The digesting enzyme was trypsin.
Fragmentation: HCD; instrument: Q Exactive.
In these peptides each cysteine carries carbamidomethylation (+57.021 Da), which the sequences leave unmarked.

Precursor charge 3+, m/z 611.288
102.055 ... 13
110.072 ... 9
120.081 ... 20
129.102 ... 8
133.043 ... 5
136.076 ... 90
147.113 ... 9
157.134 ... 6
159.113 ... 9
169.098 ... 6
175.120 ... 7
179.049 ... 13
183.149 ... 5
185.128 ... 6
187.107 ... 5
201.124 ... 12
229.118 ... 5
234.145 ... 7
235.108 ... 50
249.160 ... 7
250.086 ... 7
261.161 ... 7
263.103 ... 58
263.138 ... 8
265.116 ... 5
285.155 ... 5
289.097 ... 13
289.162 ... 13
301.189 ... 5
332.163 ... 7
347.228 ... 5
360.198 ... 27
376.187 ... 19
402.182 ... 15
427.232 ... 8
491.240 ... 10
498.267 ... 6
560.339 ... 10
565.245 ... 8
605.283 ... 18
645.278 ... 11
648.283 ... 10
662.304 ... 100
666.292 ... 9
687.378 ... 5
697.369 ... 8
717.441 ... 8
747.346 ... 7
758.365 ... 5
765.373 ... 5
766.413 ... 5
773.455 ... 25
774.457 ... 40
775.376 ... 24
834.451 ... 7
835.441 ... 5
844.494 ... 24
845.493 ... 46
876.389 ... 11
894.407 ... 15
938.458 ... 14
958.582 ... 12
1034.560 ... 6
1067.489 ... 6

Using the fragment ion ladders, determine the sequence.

For precursor m/z 611.288 and charge 3+: neutral mass 1830.842 Da.

y series, read from the C-terminus, beginning at water plus a proton (19.018):
y1 175.120: +156.102 = R
y 289.162: +114.042 = maybe N, or G + G
y 360.198: +71.036 = A
y 491.240: +131.042 = M
y 605.283: +114.043 = N
y 662.304: +57.021 = G
y 938.458: +276.154 = a gap that could be L/I + Y
y 1067.489: +129.031 = E
How far from the last y ion to MH+? 764.36 = an unassigned stretch

b series from the N-terminal end, starting value H+ (1.007):
b2 289.097: +288.090 = a gap that could be C(+57.02) + Q
b3 402.182: +113.085 = L/I
b4 565.245: +163.063 = Y
b5 666.292: +101.047 = T
b7 894.407: +228.115 = a gap that could be D + L/I, or E + V

Joining the ladders at b 666.292 and y 1067.489: 99.08 = V

The steps fix <288.090>LYTVE<276.154>GNMA<114.042>R, where a mass stands for residues that they leave open. L is written for L/I.

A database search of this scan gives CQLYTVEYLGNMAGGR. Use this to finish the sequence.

288.090 Da is C[Carbamidomethyl]Q, whose residues add up to 288.089.
276.154 Da is YL, whose residues add up to 276.147.
114.042 Da is GG, whose residues add up to 114.043.
Its calculated mass is 1830.839 Da, and the precursor gives 1830.842.

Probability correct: 0.99
Matched peaks:
* 662.304 = y7
* 136.076 = imm Y
* 360.198 = y4
* 605.283 = y6
* 402.182 = b3
* 894.407 = b7
* 938.458 = y9
* 102.055 = imm E
* 289.097 = b2
* 289.162 = y3
* 201.124 = int(TV)
* 645.278 = y7-NH3
* 876.389 = b7-H2O
* 648.283 = b5-H2O
* 491.240 = y5
* 666.292 = b5
* 565.245 = b4
* 747.346 = b6-H2O
* 175.120 = y1
* 1067.489 = y10
* 285.155 = int(LGN)
* 133.043 = a1
* 229.118 = int(VE)
* 758.365 = y8-NH3
* 265.116 = int(YT)